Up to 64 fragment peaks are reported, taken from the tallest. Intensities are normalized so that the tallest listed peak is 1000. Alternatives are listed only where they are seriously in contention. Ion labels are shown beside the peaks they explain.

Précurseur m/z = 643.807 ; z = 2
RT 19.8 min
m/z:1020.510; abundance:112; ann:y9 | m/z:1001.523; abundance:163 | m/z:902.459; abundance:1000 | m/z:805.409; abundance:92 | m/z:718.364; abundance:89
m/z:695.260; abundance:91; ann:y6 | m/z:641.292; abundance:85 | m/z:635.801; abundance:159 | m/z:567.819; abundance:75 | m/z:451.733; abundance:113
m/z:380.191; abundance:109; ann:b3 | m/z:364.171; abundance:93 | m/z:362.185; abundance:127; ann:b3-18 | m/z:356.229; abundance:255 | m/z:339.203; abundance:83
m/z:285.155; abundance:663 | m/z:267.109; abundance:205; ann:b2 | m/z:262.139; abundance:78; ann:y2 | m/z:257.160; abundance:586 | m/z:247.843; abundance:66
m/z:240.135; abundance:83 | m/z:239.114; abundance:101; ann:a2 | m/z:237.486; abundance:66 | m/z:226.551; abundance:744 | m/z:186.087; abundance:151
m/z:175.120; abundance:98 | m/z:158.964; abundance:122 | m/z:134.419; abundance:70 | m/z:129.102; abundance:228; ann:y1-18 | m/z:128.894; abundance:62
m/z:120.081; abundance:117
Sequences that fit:
1) HELIVSC(+57.02)GEDK 90%
Chemical formula: C53H87N15O20S
Share of listed intensity explained: 17%
Cleavages seen: 4 of 10
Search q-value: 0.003
Neutral mass: 1285.599 Da
Another precursor seems to contribute: AGGVVPSSTGSAAPK/2 at m/z 643.34, with b3 186.087, b4 285.155, y10 902.459, y11 1001.523

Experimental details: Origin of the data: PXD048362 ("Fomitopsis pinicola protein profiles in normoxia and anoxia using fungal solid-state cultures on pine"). The sample was taken from Fomitopsis pinicola. Peptides were generated by digestion with trypsin. Instrument = Orbitrap Exploris 480.